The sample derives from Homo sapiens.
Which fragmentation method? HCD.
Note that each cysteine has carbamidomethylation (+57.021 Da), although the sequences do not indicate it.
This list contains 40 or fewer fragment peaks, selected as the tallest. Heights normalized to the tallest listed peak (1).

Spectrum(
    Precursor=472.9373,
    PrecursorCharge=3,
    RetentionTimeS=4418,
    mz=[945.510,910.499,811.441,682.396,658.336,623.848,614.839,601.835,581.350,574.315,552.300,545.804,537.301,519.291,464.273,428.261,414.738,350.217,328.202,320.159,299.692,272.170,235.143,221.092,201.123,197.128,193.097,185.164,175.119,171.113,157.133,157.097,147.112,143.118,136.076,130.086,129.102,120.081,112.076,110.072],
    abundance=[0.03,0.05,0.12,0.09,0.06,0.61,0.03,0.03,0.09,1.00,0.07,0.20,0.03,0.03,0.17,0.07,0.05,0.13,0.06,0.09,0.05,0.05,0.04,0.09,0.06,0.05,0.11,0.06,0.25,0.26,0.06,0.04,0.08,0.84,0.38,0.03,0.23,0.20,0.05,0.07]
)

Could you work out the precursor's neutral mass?
1415.790 Da; that is (m/z − 1.00728) times 3.

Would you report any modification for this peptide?
Nope.

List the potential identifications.
1. GIVGYVETPRGLR [very high]

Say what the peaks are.
y1: 175.119
y5 2+: 299.692
y6 2+: 350.217
y7 2+: 414.738
y8 2+: 464.273
y9 2+: 545.804
y10 2+: 574.315
y11 2+: 623.848
b2: 171.113
y3-NH3: 328.202
y5-NH3: 581.350
y6-NH3: 682.396
y7-NH3: 811.441
y11-H2O 2+: 614.839
a2: 143.118
int VG-CO: 129.102
int VG: 157.097
int GY-CO: 193.097
int GY: 221.092
int VGY: 320.159
Imm-Y: 136.076

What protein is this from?
Large ribosomal subunit protein uL3 (RPL3, P39023), residues 88 to 100.

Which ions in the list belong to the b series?
b2.